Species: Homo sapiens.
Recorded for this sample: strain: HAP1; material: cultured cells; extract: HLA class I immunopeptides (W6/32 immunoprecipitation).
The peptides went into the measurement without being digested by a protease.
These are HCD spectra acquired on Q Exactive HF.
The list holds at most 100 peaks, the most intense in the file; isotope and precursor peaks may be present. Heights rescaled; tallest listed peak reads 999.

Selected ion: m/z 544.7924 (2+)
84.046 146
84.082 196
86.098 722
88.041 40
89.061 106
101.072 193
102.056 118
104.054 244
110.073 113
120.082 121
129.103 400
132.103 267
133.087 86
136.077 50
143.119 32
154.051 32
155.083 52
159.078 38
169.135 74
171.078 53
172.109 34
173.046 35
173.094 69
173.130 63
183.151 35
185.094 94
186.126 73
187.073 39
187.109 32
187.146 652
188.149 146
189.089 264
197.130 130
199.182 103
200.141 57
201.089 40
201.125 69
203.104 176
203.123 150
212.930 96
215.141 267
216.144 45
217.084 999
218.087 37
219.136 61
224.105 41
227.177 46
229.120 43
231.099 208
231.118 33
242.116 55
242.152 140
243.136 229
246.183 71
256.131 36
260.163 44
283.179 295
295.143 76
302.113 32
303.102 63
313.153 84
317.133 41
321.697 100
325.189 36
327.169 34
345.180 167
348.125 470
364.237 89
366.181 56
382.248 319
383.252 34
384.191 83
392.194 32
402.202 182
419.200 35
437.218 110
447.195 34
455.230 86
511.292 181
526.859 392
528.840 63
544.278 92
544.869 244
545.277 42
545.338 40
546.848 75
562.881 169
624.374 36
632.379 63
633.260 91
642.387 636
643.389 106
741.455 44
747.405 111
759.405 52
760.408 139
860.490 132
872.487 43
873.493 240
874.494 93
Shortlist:
- SEMVPGKVEL (confidence 90%)
Modified residues: none
Formula: C47H81N11O16S
Theoretical neutral mass: 1087.5583 Da
Mass error: +10.9 ppm
Bonds covered: 4 of 9
Species: Homo sapiens
Interpreted peaks:
ion	m/z
y1	132.103
y6	642.387
y6(2+)	321.697
y7	741.455
b2	217.084
b3	348.125
b4	447.195
y2-H2O	243.136
y6-H2O	624.374
a2	189.089
a4	419.200
internal PGK	283.179
internal VPGK	382.248
internal PGKVE	511.292
imm E-H2O	84.046
imm K-NH3	84.082
imm L/I	86.098
imm E	102.056
imm M	104.054
b2 M+1	218.087
internal VPGK M+1	383.252
y6 M+1	643.389